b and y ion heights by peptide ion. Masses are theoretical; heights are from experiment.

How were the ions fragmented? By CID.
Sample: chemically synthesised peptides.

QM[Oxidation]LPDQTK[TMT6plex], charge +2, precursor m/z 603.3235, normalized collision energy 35
276.101 6 b2
360.708 1 y4^2+
376.276 33 y1
389.185 10 b3
409.234 100 y5^2+
465.777 26 y6^2+
477.323 34 y2
486.238 1 b4
539.294 4 y7^2+
720.409 6 y4
729.324 2 b6
817.462 62 y5
830.371 3 b7
930.546 13 y6

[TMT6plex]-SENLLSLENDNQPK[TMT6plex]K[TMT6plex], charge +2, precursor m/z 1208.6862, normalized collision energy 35
376.276 10 y1
446.245 9 b2
560.288 22 b3
651.383 1 y7^2+
673.372 43 b4
715.904 1 y8^2+
733.534 5 y2
786.456 42 b5
815.962 3 y10^2+
830.586 84 y3
872.504 4 y11^2+
873.488 20 b6
929.046 3 y12^2+
958.645 9 y4
986.572 21 b7
1021.052 15 b14^2+
1050.589 6 y14^2+
1072.688 100 y5
1115.615 39 b8
1187.715 9 y6
1229.657 9 b9
1301.758 33 y7
1344.684 79 b10
1430.800 20 y8
1458.727 12 b11
1543.884 17 y9
1586.786 36 b12
1630.917 35 y10
1683.839 1 b13
1744.000 11 y11
1857.085 4 y12
1971.128 5 y13

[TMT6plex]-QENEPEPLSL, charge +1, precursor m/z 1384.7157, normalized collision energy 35
429.271 2 y4
487.271 11 b2
601.314 22 b3
655.366 5 y6
730.357 97 b4
827.410 10 b5
898.452 1 y8
956.452 100 b6
1027.494 1 y9
1053.505 6 b7
1166.589 58 b8
1253.621 29 b9

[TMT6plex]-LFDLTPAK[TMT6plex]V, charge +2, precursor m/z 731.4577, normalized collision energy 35
343.254 15 b1
475.344 7 y2
490.323 10 b2
546.381 2 y3
605.350 100 b3
643.434 67 y4
672.918 40 b8^2+
718.434 19 b4
744.482 21 y5
819.481 37 b5
857.566 80 y6
972.593 15 y7
987.571 4 b7
1119.661 28 y8